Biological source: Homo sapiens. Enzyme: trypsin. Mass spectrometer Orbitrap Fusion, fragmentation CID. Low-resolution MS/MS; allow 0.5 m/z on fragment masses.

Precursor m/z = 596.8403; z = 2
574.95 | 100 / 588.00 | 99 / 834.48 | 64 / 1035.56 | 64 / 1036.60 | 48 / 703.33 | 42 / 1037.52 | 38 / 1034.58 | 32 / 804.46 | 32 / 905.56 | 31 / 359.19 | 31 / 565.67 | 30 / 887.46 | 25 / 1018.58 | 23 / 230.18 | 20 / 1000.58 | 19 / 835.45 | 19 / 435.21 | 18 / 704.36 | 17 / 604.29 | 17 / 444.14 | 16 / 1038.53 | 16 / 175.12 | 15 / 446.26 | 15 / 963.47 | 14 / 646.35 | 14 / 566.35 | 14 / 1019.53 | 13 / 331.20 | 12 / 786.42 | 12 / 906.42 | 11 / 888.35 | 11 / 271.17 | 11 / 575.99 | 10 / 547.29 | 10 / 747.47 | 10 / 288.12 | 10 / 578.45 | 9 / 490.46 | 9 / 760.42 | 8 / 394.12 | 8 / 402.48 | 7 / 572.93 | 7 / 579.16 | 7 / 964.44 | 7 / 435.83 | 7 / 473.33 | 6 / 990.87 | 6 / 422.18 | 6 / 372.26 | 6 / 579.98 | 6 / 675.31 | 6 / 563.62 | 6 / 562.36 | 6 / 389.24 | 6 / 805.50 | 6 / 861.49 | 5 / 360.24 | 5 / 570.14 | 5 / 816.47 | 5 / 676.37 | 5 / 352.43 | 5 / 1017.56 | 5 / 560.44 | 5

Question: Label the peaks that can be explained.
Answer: y1 at 175.12, y2-NH3 at 271.17, y2 at 288.12, a1 at 331.20, b1 at 359.19, b1 M+1 at 360.24, y3-NH3 at 372.26, y3 at 389.24, b2 at 446.26, y4-NH3 at 473.33, b3 at 547.29, prec-H2O 2+ at 588.00, b4 at 604.29, y6 at 646.35, a5 at 675.31, b5 at 703.33, b5 M+1 at 704.36, y7 at 747.47, b6-H2O at 786.42, b6 at 804.46, b6 M+1 at 805.50, y8-H2O at 816.47, y8 at 834.48, y8 M+1 at 835.45, b7-H2O at 887.46, b7-H2O M+1 at 888.35, b7 at 905.56, b7 M+1 at 906.42, b8-H2O at 1000.58, b8 at 1018.58, b8 M+1 at 1019.53

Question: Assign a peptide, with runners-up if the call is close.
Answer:
- (tmt)-ESTGVTTLR, probability 0.99

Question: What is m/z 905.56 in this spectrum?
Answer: At m/z 905.56 the ion is b7, which denotes the first 7 residues (ESTGVTT), charge 1+.

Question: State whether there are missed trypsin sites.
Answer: No, none.

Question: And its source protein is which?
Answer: Solute carrier family 53 member 1 (XPR1, Q9UBH6), residues 100 to 108.